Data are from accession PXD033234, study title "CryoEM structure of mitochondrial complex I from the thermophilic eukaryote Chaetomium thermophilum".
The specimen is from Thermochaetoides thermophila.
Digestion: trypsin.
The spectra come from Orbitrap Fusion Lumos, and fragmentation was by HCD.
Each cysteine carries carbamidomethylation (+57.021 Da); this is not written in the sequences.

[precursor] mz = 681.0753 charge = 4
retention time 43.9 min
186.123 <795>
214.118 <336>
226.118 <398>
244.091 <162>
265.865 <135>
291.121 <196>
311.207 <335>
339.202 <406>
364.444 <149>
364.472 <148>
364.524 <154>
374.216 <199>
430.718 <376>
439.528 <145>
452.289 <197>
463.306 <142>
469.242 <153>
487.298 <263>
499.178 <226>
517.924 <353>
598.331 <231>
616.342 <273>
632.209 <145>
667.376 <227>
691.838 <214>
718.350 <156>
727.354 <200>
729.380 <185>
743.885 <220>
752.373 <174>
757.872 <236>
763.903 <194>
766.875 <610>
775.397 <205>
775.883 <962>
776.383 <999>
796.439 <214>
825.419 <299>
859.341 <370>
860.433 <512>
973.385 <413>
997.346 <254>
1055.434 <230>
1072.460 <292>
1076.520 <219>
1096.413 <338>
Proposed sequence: unknown
Measured neutral mass: 2720.272 Da